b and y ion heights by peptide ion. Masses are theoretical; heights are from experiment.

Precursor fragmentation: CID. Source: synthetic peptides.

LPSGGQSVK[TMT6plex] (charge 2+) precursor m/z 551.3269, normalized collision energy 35
1. 211.144 ... 600 [b2]
2. 298.176 ... 700 [b3]
3. 345.721 ... 500 [y4(2+)]
4. 355.198 ... 700 [b4]
5. 376.276 ... 8398 [y1]
6. 412.219 ... 900 [b5]
7. 446.258 ... 1000 [y7(2+)]
8. 475.344 ... 3799 [y2]
9. 494.785 ... 10000 [y8(2+)]
10. 540.278 ... 4500 [b6]
11. 562.376 ... 5498 [y3]
12. 627.310 ... 700 [b7]
13. 690.435 ... 1600 [y4]
14. 726.378 ... 1899 [b8]
15. 747.456 ... 1500 [y5]
16. 804.478 ... 1801 [y6]
17. 891.510 ... 3799 [y7]
18. 988.562 ... 100 [y8]

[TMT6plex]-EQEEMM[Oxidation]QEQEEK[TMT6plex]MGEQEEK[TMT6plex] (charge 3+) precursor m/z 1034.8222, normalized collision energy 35
1. 359.213 ... 2000 [b1]
2. 376.276 ... 3999 [y1]
3. 487.271 ... 3999 [b2]
4. 505.318 ... 3999 [y2]
5. 616.314 ... 3999 [b3]
6. 634.361 ... 2000 [y3]
7. 718.895 ... 3999 [y8(2+)]
8. 745.357 ... 7998 [b4]
9. 762.419 ... 6001 [y4]
10. 783.416 ... 3999 [y9(2+)]
11. 847.937 ... 2000 [y10(2+)]
12. 876.397 ... 3999 [b5]
13. 891.462 ... 2000 [y5]
14. 911.966 ... 3999 [y11(2+)]
15. 948.484 ... 10000 [y6]
16. 976.488 ... 3999 [y12(2+)]
17. 1012.471 ... 3999 [b12(2+)]
18. 1023.432 ... 2000 [b6]
19. 1077.992 ... 2000 [b13(2+)]
20. 1079.524 ... 3999 [y7]
21. 1171.024 ... 2000 [b15(2+)]
22. 1179.555 ... 2000 [y15(2+)]
23. 1235.053 ... 3999 [b16(2+)]
24. 1299.574 ... 2000 [b17(2+)]
25. 1364.095 ... 6001 [b18(2+)]

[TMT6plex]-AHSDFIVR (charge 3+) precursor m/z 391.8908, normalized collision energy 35
1. 175.119 ... 2100 [y1]
2. 219.637 ... 3501 [b2(2+)]
3. 263.153 ... 2200 [b3(2+)]
4. 267.674 ... 300 [y4(2+)]
5. 274.187 ... 2900 [y2]
6. 301.207 ... 1100 [b1]
7. 320.666 ... 10000 [b4(2+)]
8. 368.703 ... 400 [y6(2+)]
9. 387.271 ... 1700 [y3]
10. 394.200 ... 700 [b5(2+)]
11. 437.233 ... 1100 [y7(2+)]
12. 438.266 ... 4399 [b2]
13. 450.742 ... 500 [b6(2+)]
14. 500.277 ... 400 [b7(2+)]
15. 525.298 ... 300 [b3]
16. 534.340 ... 7598 [y4]
17. 640.325 ... 500 [b4]
18. 649.367 ... 1801 [y5]
19. 736.399 ... 1300 [y6]
20. 787.394 ... 200 [b5]

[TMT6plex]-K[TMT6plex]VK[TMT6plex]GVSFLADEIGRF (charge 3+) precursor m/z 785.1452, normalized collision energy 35
1. 379.209 ... 100 [y3]
2. 492.293 ... 1200 [y4]
3. 522.381 ... 500 [b3(2+)]
4. 550.892 ... 600 [b4(2+)]
5. 587.428 ... 1000 [b1]
6. 600.426 ... 900 [b5(2+)]
7. 621.336 ... 3601 [y5]
8. 643.942 ... 600 [b6(2+)]
9. 686.497 ... 300 [b2]
10. 717.476 ... 1100 [b7(2+)]
11. 736.362 ... 9102 [y6]
12. 774.018 ... 500 [b8(2+)]
13. 807.400 ... 300 [y7]
14. 809.537 ... 700 [b9(2+)]
15. 834.470 ... 400 [y13(2+)]
16. 867.050 ... 10000 [b10(2+)]
17. 884.004 ... 300 [y14(2+)]
18. 920.484 ... 300 [y8]
19. 931.571 ... 3201 [b11(2+)]
20. 988.113 ... 400 [b12(2+)]
21. 1016.624 ... 600 [b13(2+)]
22. 1067.552 ... 300 [y9]
23. 1100.776 ... 3401 [b4]
24. 1154.584 ... 500 [y10]
25. 1310.674 ... 300 [y12]

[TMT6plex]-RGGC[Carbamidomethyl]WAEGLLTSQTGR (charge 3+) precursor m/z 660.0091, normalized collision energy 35
1. 222.150 ... 200 [b2(2+)]
2. 231.127 ... 200 [y4(2+)]
3. 232.140 ... 100 [y2]
4. 330.676 ... 600 [b4(2+)]
5. 333.188 ... 500 [y3]
6. 386.271 ... 200 [b1]
7. 423.716 ... 1400 [b5(2+)]
8. 438.251 ... 200 [y8(2+)]
9. 443.293 ... 400 [b2]
10. 459.234 ... 2700 [b6(2+)]
11. 461.247 ... 600 [y4]
12. 500.314 ... 300 [b3]
13. 523.756 ... 8198 [b7(2+)]
14. 531.283 ... 300 [y10(2+)]
15. 548.279 ... 4199 [y5]
16. 552.266 ... 10000 [b8(2+)]
17. 608.808 ... 7700 [b9(2+)]
18. 649.326 ... 8198 [y6]
19. 665.350 ... 1700 [b10(2+)]
20. 715.874 ... 2100 [b11(2+)]
21. 739.856 ... 200 [y13(2+)]
22. 759.390 ... 1000 [b12(2+)]
23. 762.410 ... 6499 [y7]
24. 768.367 ... 500 [y14(2+)]
25. 796.878 ... 200 [y15(2+)]
26. 823.420 ... 1200 [b13(2+)]
27. 846.424 ... 500 [b5]
28. 873.943 ... 1899 [b14(2+)]
29. 875.495 ... 1700 [y8]
30. 902.454 ... 1801 [b15(2+)]
31. 917.461 ... 800 [b6]
32. 932.516 ... 4600 [y9]
33. 1046.504 ... 800 [b7]
34. 1061.559 ... 1600 [y10]
35. 1103.525 ... 1100 [b8]
36. 1132.596 ... 400 [y11]
37. 1216.609 ... 1000 [b9]
38. 1329.693 ... 200 [b10]

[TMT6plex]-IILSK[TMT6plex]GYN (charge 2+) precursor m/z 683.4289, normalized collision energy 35
1. 343.254 ... 6099 [b1]
2. 455.763 ... 400 [y6(2+)]
3. 456.338 ... 5801 [b2]
4. 507.360 ... 6401 [b5(2+)]
5. 535.871 ... 3301 [b6(2+)]
6. 569.422 ... 4099 [b3]
7. 617.402 ... 10000 [b7(2+)]
8. 656.454 ... 2200 [b4]
9. 710.403 ... 1300 [y4]
10. 797.435 ... 5698 [y5]
11. 910.520 ... 4900 [y6]
12. 1023.604 ... 8799 [y7]

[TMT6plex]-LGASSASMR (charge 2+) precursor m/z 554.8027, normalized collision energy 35
1. 175.119 ... 2646 [y1]
2. 306.159 ... 588 [y2]
3. 343.254 ... 3530 [b1]
4. 393.191 ... 883 [y3]
5. 400.276 ... 1471 [b2]
6. 464.229 ... 588 [y4]
7. 471.313 ... 2354 [b3]
8. 558.345 ... 294 [b4]
9. 638.293 ... 1765 [y6]
10. 645.377 ... 2059 [b5]
11. 709.330 ... 1471 [y7]
12. 716.414 ... 4412 [b6]
13. 766.351 ... 10000 [y8]
14. 803.446 ... 5884 [b7]
15. 934.487 ... 2646 [b8]

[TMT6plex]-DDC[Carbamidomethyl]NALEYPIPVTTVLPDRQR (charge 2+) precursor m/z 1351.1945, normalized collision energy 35
1. 459.279 ... 800 [y3]
2. 460.224 ... 400 [b2]
3. 620.255 ... 200 [b3]
4. 641.367 ... 200 [y11(2+)]
5. 671.358 ... 100 [y5]
6. 734.298 ... 500 [b4]
7. 784.442 ... 200 [y6]
8. 805.335 ... 800 [b5]
9. 827.967 ... 1400 [y14(2+)]
10. 883.511 ... 100 [y7]
11. 918.419 ... 1000 [b6]
12. 949.031 ... 200 [y16(2+)]
13. 984.559 ... 400 [y8]
14. 1041.571 ... 400 [y18(2+)]
15. 1047.461 ... 2800 [b7]
16. 1085.606 ... 300 [y9]
17. 1121.586 ... 8398 [y19(2+)]
18. 1179.099 ... 10000 [y20(2+)]
19. 1210.525 ... 1700 [b8]
20. 1264.139 ... 1700 [b20(2+)]
21. 1281.727 ... 500 [y11]
22. 1307.578 ... 500 [b9]
23. 1420.662 ... 1300 [b10]
24. 1491.864 ... 400 [y13]
25. 1616.783 ... 200 [b12]
26. 1654.927 ... 1500 [y14]

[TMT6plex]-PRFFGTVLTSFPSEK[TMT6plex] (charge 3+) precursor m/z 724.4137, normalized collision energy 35
1. 345.205 ... 1899 [y4(2+)]
2. 376.276 ... 600 [y1]
3. 418.739 ... 400 [y5(2+)]
4. 468.269 ... 300 [b6(2+)]
5. 505.318 ... 500 [y2]
6. 517.803 ... 600 [b7(2+)]
7. 569.321 ... 100 [y8(2+)]
8. 574.345 ... 2300 [b8(2+)]
9. 592.350 ... 1200 [y3]
10. 624.869 ... 3000 [b9(2+)]
11. 668.385 ... 3401 [b10(2+)]
12. 669.379 ... 400 [y10(2+)]
13. 689.403 ... 10000 [y4]
14. 697.890 ... 400 [y11(2+)]
15. 741.919 ... 3799 [b11(2+)]
16. 771.424 ... 200 [y12(2+)]
17. 777.461 ... 100 [b4]
18. 790.445 ... 300 [b12(2+)]
19. 834.482 ... 300 [b5]
20. 836.472 ... 1100 [y5]
21. 898.483 ... 200 [b14(2+)]
22. 923.504 ... 1000 [y6]
23. 935.530 ... 100 [b6]
24. 1024.551 ... 600 [y7]
25. 1034.599 ... 400 [b7]
26. 1137.635 ... 100 [y8]
27. 1147.682 ... 400 [b8]
28. 1248.730 ... 200 [b9]
29. 1335.762 ... 300 [b10]
30. 1482.831 ... 600 [b11]

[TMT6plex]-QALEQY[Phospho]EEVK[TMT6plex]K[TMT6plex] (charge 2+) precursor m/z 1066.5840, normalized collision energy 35
1. 358.229 ... 4600 [b1]
2. 376.276 ... 4199 [y1]
3. 429.266 ... 5601 [b2]
4. 542.350 ... 5000 [b3]
5. 667.362 ... 200 [y6(2+)]
6. 671.393 ... 8901 [b4]
7. 731.391 ... 400 [y7(2+)]
8. 733.534 ... 10000 [y2]
9. 795.913 ... 400 [y8(2+)]
10. 799.451 ... 4500 [b5]
11. 832.602 ... 7100 [y3]
12. 852.455 ... 2700 [y9(2+)]
13. 878.950 ... 7598 [b10(2+)]
14. 887.973 ... 4900 [y10(2+)]
15. 961.645 ... 4900 [y4]
16. 1042.481 ... 2400 [b6]
17. 1090.687 ... 2100 [y5]
18. 1171.523 ... 5000 [b7]
19. 1300.566 ... 5601 [b8]
20. 1333.717 ... 2100 [y6]
21. 1399.634 ... 6899 [b9]
22. 1461.776 ... 1000 [y7]
23. 1590.818 ... 600 [y8]
24. 1703.902 ... 2500 [y9]
25. 1756.892 ... 5298 [b10]
26. 1774.939 ... 3000 [y10]

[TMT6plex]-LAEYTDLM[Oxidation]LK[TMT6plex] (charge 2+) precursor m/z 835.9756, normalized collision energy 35
1. 343.254 ... 2000 [b1]
2. 376.276 ... 3999 [y1]
3. 543.334 ... 3999 [b3]
4. 706.397 ... 2000 [b4]
5. 749.479 ... 6001 [y4]
6. 807.445 ... 2000 [b5]
7. 922.472 ... 10000 [b6]
8. 1128.617 ... 2000 [y7]
9. 1328.697 ... 2000 [y9]

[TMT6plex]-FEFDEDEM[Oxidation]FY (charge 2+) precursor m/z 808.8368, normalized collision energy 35
1. 329.150 ... 2619 [y2]
2. 377.239 ... 476 [b1]
3. 476.185 ... 1190 [y3]
4. 506.281 ... 953 [b2]
5. 605.228 ... 238 [y4]
6. 653.350 ... 1429 [b3]
7. 720.255 ... 714 [y5]
8. 768.377 ... 1667 [b4]
9. 897.419 ... 5000 [b5]
10. 964.324 ... 476 [y7]
11. 1012.446 ... 2858 [b6]
12. 1111.392 ... 238 [y8]
13. 1141.489 ... 3811 [b7]
14. 1288.524 ... 10000 [b8]
15. 1435.593 ... 476 [b9]

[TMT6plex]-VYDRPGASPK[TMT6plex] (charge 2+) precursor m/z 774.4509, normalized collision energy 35
1. 329.239 ... 958 [b1]
2. 376.276 ... 4893 [y1]
3. 393.240 ... 532 [y6(2+)]
4. 430.745 ... 319 [b5(2+)]
5. 459.256 ... 213 [b6(2+)]
6. 471.290 ... 10000 [y7(2+)]
7. 473.328 ... 6382 [y2]
8. 492.302 ... 745 [b2]
9. 494.774 ... 213 [b7(2+)]
10. 528.804 ... 1170 [y8(2+)]
11. 538.290 ... 958 [b8(2+)]
12. 560.361 ... 3723 [y3]
13. 586.817 ... 851 [b9(2+)]
14. 607.329 ... 7979 [b3]
15. 610.335 ... 213 [y9(2+)]
16. 631.398 ... 1915 [y4]
17. 688.419 ... 2446 [y5]
18. 763.430 ... 2340 [b4]
19. 785.472 ... 4788 [y6]
20. 860.483 ... 532 [b5]
21. 917.504 ... 638 [b6]
22. 941.573 ... 5317 [y7]
23. 988.541 ... 958 [b7]
24. 1056.600 ... 1064 [y8]
25. 1075.573 ... 1277 [b8]
26. 1172.626 ... 958 [b9]
27. 1219.663 ... 1595 [y9]

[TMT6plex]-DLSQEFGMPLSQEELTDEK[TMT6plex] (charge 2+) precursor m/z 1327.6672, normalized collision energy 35
1. 376.276 ... 200 [y1]
2. 458.281 ... 600 [b2]
3. 505.318 ... 2400 [y2]
4. 545.313 ... 700 [b3]
5. 620.345 ... 700 [y3]
6. 673.372 ... 1300 [b4]
7. 721.393 ... 1000 [y4]
8. 802.414 ... 3201 [b5]
9. 834.477 ... 1100 [y5]
10. 949.483 ... 2600 [b6]
11. 963.520 ... 1100 [y6]
12. 1006.504 ... 6201 [b7]
13. 1092.562 ... 1100 [y7]
14. 1137.545 ... 7700 [b8]
15. 1220.621 ... 600 [y8]
16. 1234.598 ... 400 [b9]
17. 1307.653 ... 1300 [y9]
18. 1347.682 ... 900 [b10]
19. 1420.737 ... 300 [y10]
20. 1434.714 ... 400 [b11]
21. 1517.790 ... 10000 [y11]
22. 1562.772 ... 400 [b12]
23. 1648.830 ... 900 [y12]
24. 1691.815 ... 600 [b13]
25. 1705.852 ... 2200 [y13]
26. 1820.857 ... 600 [b14]
27. 1852.920 ... 1400 [y14]
28. 1933.941 ... 400 [b15]
29. 1981.963 ... 400 [y15]